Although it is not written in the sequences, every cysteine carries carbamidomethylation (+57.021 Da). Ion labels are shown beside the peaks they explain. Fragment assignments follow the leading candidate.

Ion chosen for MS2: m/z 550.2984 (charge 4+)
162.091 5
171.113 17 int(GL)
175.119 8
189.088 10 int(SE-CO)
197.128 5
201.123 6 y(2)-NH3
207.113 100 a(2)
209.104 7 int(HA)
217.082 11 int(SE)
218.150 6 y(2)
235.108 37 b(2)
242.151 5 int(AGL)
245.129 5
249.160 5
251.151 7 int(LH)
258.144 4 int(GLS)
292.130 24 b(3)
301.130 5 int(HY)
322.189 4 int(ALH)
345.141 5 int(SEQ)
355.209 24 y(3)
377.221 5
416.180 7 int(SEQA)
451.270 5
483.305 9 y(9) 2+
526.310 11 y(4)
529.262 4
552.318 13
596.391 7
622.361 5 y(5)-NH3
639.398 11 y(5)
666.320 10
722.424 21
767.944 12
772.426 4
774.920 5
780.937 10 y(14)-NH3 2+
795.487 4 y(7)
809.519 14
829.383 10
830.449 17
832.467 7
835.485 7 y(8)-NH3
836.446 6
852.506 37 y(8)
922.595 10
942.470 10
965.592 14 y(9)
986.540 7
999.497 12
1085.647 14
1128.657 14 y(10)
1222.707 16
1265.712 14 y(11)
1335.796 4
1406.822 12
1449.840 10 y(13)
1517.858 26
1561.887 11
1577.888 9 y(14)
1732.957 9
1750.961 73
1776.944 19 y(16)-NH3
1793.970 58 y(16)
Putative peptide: YAGLSEQALHYIGGVIK(carb)HAK (fairly high, 85%)
Molecular formula: C100H156N28O28
Theoretical neutral mass: 2197.1644 Da
Mass error: +0.0 ppm
Matched intensity: 58%
Cleavages seen: 14 of 19
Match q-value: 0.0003

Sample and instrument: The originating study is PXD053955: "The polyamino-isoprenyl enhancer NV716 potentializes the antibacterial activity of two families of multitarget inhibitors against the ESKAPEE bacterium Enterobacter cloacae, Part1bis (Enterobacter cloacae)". Material from Enterobacter cloacae was analysed. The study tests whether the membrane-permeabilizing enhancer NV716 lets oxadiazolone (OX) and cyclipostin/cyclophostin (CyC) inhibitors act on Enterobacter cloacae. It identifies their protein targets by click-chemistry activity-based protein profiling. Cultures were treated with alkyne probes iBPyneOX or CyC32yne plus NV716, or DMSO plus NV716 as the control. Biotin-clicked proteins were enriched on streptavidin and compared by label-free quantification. Sample conditions: strain: ATCC 23355; material: cell lysate; extract: streptavidin enrichment of click-labelled proteins. The proteins had been digested by trypsin. MS instrument: Q Exactive Plus. Fragment peaks have been charge-reduced to 1+ wherever their charge could be determined.